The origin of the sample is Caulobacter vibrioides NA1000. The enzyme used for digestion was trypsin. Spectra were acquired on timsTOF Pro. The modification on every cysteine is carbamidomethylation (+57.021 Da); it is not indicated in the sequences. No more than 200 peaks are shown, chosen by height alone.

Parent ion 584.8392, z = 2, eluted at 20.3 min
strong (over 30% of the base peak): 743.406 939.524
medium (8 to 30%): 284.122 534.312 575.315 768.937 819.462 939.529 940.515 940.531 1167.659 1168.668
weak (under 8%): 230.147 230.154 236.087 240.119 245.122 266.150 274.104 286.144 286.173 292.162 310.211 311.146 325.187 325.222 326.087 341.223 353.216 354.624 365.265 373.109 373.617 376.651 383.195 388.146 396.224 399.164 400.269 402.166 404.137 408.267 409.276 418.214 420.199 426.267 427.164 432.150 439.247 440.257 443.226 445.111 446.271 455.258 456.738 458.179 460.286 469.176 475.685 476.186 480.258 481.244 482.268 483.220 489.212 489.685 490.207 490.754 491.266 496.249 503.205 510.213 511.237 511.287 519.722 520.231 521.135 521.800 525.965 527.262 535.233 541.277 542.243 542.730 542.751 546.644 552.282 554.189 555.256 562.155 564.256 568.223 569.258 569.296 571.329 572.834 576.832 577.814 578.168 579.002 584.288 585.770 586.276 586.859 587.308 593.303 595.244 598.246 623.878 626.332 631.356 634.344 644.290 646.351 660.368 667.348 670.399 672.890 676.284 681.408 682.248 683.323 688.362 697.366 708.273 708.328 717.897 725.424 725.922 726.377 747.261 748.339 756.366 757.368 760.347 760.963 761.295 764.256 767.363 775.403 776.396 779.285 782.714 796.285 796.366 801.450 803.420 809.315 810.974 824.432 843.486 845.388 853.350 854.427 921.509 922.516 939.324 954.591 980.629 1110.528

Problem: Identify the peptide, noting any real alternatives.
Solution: TKPVPADVVSR (confident, 99%)

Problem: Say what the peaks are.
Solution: 460.29 (y(4)); 575.32 (y(5)); 646.35 (y(6)); 743.41 (y(7)); 939.52 (y(9)); 534.31 (y(10)²⁺); 230.15 (b(2)); 426.27 (b(4)); 245.12 (y(2)-NH3); 726.38 (y(7)-NH3); 921.51 (y(9)-H2O); 396.22 (b(8)-NH3²⁺); 1168.67 (precursor); 284.12 (PAD internal); 286.17 (VVS internal); 325.22 (KPV internal); 940.53 (y(9) isotope)

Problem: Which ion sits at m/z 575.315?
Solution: The annotation at m/z 575.315 is y(5), which stands for the last 5 residues (DVVSR), charge 1+.

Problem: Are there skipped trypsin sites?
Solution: Count: 0.

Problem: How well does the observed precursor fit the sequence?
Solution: The m/z should be 584.8379 in theory, so the error is +2.3 ppm.